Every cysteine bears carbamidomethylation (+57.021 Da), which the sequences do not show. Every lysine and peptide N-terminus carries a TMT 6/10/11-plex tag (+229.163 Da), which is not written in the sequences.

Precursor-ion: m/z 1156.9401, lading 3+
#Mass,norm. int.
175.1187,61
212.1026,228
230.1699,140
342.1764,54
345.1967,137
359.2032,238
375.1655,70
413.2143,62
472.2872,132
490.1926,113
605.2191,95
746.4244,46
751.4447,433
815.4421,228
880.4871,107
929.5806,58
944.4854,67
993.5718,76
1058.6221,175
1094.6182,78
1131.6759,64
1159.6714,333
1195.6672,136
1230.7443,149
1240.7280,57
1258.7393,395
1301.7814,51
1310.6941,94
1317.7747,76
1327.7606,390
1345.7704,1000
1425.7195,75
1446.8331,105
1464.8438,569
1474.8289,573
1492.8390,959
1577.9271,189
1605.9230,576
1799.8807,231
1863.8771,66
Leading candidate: DINKETVSFIPNYDDTTLEPM(+15.99)VLPSR
Assignment confidence: 0.99
Lower-ranked matches: nothing close
Elemental formula: C148[13C]8H248N34[15N]2O50S; Explained intensity: 97%; Bonds covered: 13 of 25; Neutral mass: 3467.798 Da; Stretches of unproven order: I2-K4, P11-L18, P20-V22, P24-S25
Matched peaks:
1345.7704: b8
1492.8390: b9
1605.9230: b10
1474.8289: b9-H2O
1464.8438: a9
751.4447: y7-CH4SO
1258.7393: b7
1327.7606: b8-H2O
1159.6714: b6
359.2032: y3
1799.8807: y16-CH4SO
815.4421: y7
212.1026: internal PN
1577.9271: a10
1058.6221: b5
1230.7443: a7
230.1699: intact tag
345.1967: b1
1195.6672: y11-CH4SO
472.2872: y4
490.1926: internal PNYD
880.4871: y8-CH4SO
605.2191: internal PNYDD
1310.6941: y12-CH4SO
1094.6182: y10-CH4SO
1317.7747: a8
993.5718: y9-CH4SO
1425.7195: y13-CH4SO
375.1655: internal PNY
944.4854: y8
1863.8771: y16
1131.6759: a6
175.1187: y1
929.5806: b4
1240.7280: b7-H2O
342.1764: y3-NH3

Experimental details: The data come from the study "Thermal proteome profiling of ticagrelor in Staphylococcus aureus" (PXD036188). Derived from Staphylococcus aureus. Proteolytic enzyme: trypsin. Instrument for these spectra: Q Exactive.